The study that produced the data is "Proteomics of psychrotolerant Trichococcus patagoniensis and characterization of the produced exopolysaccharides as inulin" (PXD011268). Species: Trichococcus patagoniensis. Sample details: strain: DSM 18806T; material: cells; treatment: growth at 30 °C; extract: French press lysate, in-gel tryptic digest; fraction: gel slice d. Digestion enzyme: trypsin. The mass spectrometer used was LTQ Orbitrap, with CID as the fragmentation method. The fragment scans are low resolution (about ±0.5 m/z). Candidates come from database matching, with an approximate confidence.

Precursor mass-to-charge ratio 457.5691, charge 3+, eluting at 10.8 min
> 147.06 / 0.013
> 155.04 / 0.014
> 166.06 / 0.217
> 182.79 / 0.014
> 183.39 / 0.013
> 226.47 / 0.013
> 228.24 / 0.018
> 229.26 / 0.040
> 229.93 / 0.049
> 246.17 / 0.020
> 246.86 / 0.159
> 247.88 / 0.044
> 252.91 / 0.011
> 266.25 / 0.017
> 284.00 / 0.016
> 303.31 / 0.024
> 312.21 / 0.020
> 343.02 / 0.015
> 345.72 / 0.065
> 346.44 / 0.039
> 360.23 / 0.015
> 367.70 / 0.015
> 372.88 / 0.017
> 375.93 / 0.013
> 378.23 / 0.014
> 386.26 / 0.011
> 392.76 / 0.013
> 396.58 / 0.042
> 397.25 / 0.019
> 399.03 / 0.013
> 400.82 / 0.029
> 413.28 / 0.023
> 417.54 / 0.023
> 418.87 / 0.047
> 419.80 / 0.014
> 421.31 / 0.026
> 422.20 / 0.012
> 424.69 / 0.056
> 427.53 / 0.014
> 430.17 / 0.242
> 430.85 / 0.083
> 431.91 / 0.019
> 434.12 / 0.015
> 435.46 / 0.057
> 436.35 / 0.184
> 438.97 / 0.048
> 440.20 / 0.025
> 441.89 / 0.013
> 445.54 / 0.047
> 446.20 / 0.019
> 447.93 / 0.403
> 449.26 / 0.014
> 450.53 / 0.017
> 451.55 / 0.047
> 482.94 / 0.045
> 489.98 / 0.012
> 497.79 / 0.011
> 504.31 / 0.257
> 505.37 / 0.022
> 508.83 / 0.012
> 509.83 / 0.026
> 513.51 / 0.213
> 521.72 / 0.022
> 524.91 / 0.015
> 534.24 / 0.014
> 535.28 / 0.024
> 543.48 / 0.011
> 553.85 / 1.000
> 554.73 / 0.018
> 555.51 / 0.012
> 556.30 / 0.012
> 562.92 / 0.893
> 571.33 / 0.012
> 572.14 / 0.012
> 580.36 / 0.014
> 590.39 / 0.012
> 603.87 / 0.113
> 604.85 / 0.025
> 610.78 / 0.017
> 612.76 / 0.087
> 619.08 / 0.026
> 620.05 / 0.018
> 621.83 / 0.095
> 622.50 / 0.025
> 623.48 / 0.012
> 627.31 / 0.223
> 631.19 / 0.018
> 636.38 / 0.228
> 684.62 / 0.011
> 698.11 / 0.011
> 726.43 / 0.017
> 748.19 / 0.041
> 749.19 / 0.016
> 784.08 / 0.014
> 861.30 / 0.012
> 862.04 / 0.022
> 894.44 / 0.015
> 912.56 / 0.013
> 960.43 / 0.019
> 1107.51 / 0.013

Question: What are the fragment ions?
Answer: 513.51 = y8 2+, 562.92 = y9 2+, 636.38 = y10 2+, 424.69 = y10 3+, 748.19 = b6, 612.76 = b10 2+, 447.93 = y7-H2O 2+, 504.31 = y8-H2O 2+, 553.85 = y9-H2O 2+, 627.31 = y10-H2O 2+, 535.28 = b9-H2O 2+, 603.87 = b10-H2O 2+, 749.19 = b6 isotope

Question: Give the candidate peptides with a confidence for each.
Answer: VM[+15.9949]VIC[+57.0215]ENPKHK 99%

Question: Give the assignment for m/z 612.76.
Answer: The signal at m/z 612.76 is annotated b10 2+: the first 10 residues (VMVICENPKH), charge 2+.

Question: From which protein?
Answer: Large ribosomal subunit protein bL36 (rpmJ, A0A2T5IP80), residues 23 to 33.

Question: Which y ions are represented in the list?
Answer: y8, y9 and y10.

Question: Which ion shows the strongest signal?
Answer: m/z 553.85 = y9-H2O 2+; the last 9 residues (VICENPKHK), charge 2+ after loss of water.